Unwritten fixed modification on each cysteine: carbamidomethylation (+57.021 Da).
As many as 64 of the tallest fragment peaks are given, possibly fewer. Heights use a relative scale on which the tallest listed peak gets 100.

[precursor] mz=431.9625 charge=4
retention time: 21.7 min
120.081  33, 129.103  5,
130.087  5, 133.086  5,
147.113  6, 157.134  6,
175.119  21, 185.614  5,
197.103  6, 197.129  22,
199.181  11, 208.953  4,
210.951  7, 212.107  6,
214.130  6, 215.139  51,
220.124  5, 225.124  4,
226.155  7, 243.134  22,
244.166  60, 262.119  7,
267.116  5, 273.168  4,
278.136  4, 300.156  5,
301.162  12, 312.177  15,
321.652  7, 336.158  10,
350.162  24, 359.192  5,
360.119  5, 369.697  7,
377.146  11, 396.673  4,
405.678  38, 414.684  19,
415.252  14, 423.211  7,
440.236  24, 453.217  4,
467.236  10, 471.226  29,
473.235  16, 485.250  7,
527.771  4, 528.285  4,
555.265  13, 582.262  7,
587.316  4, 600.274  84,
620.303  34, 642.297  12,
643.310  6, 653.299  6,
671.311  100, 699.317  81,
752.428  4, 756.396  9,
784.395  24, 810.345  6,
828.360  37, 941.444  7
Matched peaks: y1 +R at 175.119, y2 +H at 312.177, y3 +Q at 440.236, y4 +D at 555.265, y4++ at 278.136, y5 +S at 642.297, y5++ at 321.652, y6 +G at 699.317, y6++ at 350.162, y7 +E at 828.360, y7++ at 414.684, y8 +L at 941.444, y8++ at 471.226, y9++ +I at 527.771, y3-NH3 at 423.211, y3-NH3++ at 212.107, y7-H2O at 810.345, y7-H2O++ at 405.678, int. LE-CO at 215.139, int. LE-H2O at 225.124, int. LE at 243.134, int. LEG at 300.156
Candidate: GQSPSDVILEGSDQHR
Assignment confidence: high, 99%
Could also be: n/a
Monoisotopic mass: 1723.8125 Da
Intensity explained: 42%
Backbone bonds with an ion: 9 of 15
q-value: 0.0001
Source protein: Isoleucine--tRNA ligase (ileS, P56456)
Measured neutral mass: 1723.821 Da

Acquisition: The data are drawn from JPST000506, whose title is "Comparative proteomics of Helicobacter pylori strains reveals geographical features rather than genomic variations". Conditions of this sample: organism: Helicobacter pylori. The protein sample was treated with trypsin for digestion.